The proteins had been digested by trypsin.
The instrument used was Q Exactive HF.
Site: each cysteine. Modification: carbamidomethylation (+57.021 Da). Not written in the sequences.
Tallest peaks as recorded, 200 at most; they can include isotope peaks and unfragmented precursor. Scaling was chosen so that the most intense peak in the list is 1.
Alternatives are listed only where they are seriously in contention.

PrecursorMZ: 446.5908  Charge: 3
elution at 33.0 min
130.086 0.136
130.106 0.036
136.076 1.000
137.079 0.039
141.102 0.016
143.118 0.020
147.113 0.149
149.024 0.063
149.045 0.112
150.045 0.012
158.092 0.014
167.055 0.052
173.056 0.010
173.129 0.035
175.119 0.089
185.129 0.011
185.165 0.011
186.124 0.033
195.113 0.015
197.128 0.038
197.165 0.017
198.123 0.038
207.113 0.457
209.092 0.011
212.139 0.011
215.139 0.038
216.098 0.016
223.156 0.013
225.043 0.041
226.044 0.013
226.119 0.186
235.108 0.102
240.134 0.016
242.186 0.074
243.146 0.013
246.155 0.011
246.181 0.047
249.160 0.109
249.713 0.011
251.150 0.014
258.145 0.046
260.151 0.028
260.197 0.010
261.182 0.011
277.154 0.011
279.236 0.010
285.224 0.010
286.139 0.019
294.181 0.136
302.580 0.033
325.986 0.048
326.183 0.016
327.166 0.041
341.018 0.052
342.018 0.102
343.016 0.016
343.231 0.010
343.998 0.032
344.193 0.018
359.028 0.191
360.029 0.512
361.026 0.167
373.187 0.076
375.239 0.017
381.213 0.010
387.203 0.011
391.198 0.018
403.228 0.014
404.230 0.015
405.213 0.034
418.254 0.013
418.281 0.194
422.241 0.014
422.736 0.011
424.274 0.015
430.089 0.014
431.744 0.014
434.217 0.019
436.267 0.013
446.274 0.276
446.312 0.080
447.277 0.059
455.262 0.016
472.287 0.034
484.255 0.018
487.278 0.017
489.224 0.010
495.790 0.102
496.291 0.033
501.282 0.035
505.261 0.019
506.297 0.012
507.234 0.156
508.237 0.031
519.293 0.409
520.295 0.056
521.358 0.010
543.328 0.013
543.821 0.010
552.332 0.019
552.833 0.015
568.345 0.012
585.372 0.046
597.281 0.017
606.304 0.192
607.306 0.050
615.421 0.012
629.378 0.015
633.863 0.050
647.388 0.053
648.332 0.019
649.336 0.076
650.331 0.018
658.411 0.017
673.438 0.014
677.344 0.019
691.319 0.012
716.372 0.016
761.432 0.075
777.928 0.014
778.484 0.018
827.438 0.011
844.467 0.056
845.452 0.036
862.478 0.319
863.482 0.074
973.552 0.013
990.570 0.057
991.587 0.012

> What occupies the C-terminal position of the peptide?
Lysine [K].

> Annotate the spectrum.
y(1)-NH3: 130.09
Y immonium: 136.08
Y immonium 13C: 137.08
y(1): 147.11
internal-PQ-CO: 198.12
a(2): 207.11
internal-TN: 216.10
internal-PQ: 226.12
b(2): 235.11
internal-LK: 242.19
internal-NK: 243.15
y(4)(2+): 260.15
y(2)-NH3: 277.15
y(2): 294.18
internal-KTN-H2O: 326.18
internal-LKT: 343.23
internal-KTN: 344.19
internal-PQF: 373.19
y(3)-H2O: 404.23
y(3)-NH3: 405.21
y(3): 422.24
y(7)-H2O(2+): 422.74
y(7)(2+): 431.74
internal-KTNK: 472.29
y(8)-NH3(2+): 487.28
y(8)(2+): 495.79
y(8)(2+) 13C: 496.29
y(4)-H2O: 501.28
internal-YLKT: 506.30
y(4): 519.29
y(4) 13C: 520.30
y(9)-H2O(2+): 543.33
y(9)-NH3(2+): 543.82
y(9)(2+): 552.33
y(9)(2+) 13C: 552.83
y(10)(2+): 633.86
y(5): 647.39
y(6): 761.43
y(7)-H2O: 844.47
y(7)-NH3: 845.45
y(7): 862.48
y(7) 13C: 863.48
y(8)-NH3: 973.55
y(8): 990.57

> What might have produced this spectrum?
#1 AYLKTNKPQFK [0.99]

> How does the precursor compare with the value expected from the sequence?
With a calculated m/z of 446.5907, the error comes to +0.2 ppm.

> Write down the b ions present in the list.
b2.

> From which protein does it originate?
ATP synthase subunit alpha, chloroplastic (atpA, A0A151S9E8), residues 463 to 473.